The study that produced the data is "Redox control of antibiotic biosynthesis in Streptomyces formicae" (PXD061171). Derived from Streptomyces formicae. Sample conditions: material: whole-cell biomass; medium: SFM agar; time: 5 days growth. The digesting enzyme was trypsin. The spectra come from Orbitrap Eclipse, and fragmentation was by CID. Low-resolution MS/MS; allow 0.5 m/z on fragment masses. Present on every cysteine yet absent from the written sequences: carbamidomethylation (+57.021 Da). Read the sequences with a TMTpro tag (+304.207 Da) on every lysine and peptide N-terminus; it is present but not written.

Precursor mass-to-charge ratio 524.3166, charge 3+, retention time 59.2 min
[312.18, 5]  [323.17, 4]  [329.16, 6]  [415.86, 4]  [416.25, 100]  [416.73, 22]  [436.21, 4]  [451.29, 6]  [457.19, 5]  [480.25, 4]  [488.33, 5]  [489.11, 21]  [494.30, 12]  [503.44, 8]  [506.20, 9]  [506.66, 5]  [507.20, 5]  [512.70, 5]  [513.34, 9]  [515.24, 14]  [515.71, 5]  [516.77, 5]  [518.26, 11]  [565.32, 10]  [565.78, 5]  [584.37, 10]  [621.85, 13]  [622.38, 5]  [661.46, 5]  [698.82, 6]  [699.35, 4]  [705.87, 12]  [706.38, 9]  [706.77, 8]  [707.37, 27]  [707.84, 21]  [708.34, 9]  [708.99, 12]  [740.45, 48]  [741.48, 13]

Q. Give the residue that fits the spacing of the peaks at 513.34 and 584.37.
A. Taking the difference yields 71.03, in agreement with alanine (A), residue mass 71.04.

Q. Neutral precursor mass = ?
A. It is 1569.928 Da, since (m/z − 1.00728) × 3 gives that value.

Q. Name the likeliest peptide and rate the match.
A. RALADGVAALPGR, near certain

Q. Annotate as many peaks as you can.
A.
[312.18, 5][y3-NH3]  [323.17, 4][?]  [329.16, 6][y3]  [415.86, 4][?]  [416.25, 100][b5++]  [416.73, 22][?]  [436.21, 4][?]  [451.29, 6][?]  [457.19, 5][?]  [480.25, 4][?]  [488.33, 5][?]  [489.11, 21][?]  [494.30, 12][b7++]  [503.44, 8][?]  [506.20, 9][?]  [506.66, 5][?]  [507.20, 5][?]  [512.70, 5][?]  [513.34, 9][y5]  [515.24, 14][b2-NH3]  [515.71, 5][?]  [516.77, 5][?]  [518.26, 11][?]  [565.32, 10][b9++]  [565.78, 5][?]  [584.37, 10][y6]  [621.85, 13][b10++]  [622.38, 5][?]  [661.46, 5][?]  [698.82, 6][?]  [699.35, 4][?]  [705.87, 12][?]  [706.38, 9][?]  [706.77, 8][?]  [707.37, 27][?]  [707.84, 21][?]  [708.34, 9][?]  [708.99, 12][?]  [740.45, 48][y8]  [741.48, 13][y8 isotope]

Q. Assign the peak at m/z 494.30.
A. What appears at m/z 494.30 is b7++, namely the first 7 residues (RALADGV), charge 2+.

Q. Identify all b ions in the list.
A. b5, b7, b9 and b10.

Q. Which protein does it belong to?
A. Aromatic ring-opening dioxygenase (KY5_2589c, A0A291Q7Y4), residues 165 to 177.

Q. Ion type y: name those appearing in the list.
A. y3, y5, y6 and y8.